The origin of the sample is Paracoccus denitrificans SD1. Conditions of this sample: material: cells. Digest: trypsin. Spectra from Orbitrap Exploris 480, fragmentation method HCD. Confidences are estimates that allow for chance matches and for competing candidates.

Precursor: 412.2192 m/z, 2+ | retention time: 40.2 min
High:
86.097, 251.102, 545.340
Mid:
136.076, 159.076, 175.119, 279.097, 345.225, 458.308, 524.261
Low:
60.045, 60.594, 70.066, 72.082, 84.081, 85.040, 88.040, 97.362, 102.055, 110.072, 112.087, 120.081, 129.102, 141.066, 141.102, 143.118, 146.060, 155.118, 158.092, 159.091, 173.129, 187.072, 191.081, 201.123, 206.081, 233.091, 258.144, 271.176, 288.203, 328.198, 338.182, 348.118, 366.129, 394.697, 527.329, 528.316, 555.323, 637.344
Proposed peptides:
* DYSLGLR - 99%
Mods: none
Intensity explained: 76%
Cleavages seen: 5 of 6
Protein: Surface antigen (D15) (Pden_2679, A1B5H2)
Protein positions: 348-354
Neutral mass: 822.424 Da
Peak identities: 60.05: immonium S, 86.10: immonium L/I, 88.04: a1, 112.09: immonium R-NH3, 136.08: immonium Y, 158.09: y1-NH3, 173.13: int SL-CO, 175.12: y1, 201.12: int SL, 251.10: a2, 258.14: int SLG, 271.18: y2-NH3, 279.10: b2, 288.20: y2, 328.20: y3-NH3, 345.23: y3, 348.12: b3-H2O, 366.13: b3, 458.31: y4, 527.33: y5-H2O, 528.32: y5-NH3, 545.34: y5